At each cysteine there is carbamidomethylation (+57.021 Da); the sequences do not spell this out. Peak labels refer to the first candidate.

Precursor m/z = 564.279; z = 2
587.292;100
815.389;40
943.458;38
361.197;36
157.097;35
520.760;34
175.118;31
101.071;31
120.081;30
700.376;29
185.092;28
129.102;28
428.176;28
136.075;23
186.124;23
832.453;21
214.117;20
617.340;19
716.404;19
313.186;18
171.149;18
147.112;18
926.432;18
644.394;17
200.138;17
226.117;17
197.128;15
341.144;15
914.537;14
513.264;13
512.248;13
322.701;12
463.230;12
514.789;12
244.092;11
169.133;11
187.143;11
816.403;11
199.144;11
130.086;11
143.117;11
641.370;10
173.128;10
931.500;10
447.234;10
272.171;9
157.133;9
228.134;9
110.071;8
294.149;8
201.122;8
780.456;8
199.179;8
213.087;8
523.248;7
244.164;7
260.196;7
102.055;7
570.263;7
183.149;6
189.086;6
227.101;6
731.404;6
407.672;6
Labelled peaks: 101.071 is Q immonium; 102.055 is E immonium; 157.097 is a_2+; 175.118 is y_1+; 185.092 is b_2+; 226.117 is int PQ; 227.101 is int PE; 244.092 is int QD; 294.149 is y_4++; 341.144 is int PQD; 361.197 is y_2+; 428.176 is b_4+; 463.230 is y_7-H2O++; 512.248 is y_8-NH3++; 520.760 is y_8++; 523.248 is b_5-H2O+; 570.263 is y_4-NH3+; 587.292 is y_4+; 700.376 is y_5+; 926.432 is y_7-NH3+; 943.458 is y_7+
Top hit: SPQDIPEWR [99%]
Chemical formula: C50H74N14O16; Calculated mass: 1126.5407 Da; Bond coverage: 6 of 8; Protein: Uncharacterized protein (AXG93_3556s1030, A0A176WJB8); Location: 121-129; Observed mass: 1126.543 Da

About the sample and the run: Material from Marchantia polymorpha was analysed. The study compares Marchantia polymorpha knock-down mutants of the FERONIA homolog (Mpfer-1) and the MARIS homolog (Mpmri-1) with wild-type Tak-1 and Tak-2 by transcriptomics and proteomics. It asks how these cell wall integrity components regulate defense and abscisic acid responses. Sample conditions: run type: fraction series; material: thallus with rhizoids; pooled conditions: Tak-1, Tak-2, Mpfer-1, Mpmri-1; extract: strong cation exchange fractionation; fraction: SCX fraction 6. The peptides come from proteins digested with trypsin. Measured on Q Exactive Plus (HCD).